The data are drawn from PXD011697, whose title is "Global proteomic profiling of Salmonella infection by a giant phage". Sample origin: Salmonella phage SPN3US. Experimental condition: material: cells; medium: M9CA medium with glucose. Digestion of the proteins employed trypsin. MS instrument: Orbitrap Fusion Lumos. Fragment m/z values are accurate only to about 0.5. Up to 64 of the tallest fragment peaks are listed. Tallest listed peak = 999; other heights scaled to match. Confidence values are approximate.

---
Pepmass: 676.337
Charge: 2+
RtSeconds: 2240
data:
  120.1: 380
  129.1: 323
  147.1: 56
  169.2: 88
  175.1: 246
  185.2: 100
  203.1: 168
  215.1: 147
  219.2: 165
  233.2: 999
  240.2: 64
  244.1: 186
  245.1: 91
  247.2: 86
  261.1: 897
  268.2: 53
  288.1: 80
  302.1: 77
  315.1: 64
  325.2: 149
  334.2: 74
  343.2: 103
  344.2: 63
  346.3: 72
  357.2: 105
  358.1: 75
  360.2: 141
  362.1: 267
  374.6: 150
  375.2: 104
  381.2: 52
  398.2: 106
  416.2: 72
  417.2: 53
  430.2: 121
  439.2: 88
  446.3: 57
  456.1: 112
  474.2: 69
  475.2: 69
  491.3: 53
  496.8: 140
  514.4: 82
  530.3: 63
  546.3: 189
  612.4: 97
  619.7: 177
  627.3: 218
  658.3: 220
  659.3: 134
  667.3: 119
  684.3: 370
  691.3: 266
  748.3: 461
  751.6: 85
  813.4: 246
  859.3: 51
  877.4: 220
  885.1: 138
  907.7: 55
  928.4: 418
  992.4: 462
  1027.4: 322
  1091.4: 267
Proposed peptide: IFVDEGPSM[Oxidation]K[Carbamidomethyl]R
Confidence: 75%
Measured neutral mass: 1350.659 Da
Peak assignments: {"175.1": "y1", "691.3": "y5", "346.3": "y5^2+", "748.3": "y6", "374.6": "y6^2+", "877.4": "y7", "439.2": "y7^2+", "992.4": "y8", "496.8": "y8^2+", "1091.4": "y9", "546.3": "y9^2+", "619.7": "y10^2+", "261.1": "b2", "475.2": "b4", "343.2": "y2-17", "859.3": "y7-18", "244.1": "b2-17", "233.2": "a2", "360.2": "y2 or b3", "667.3": "prec-18^2+", "120.1": "immonium F"}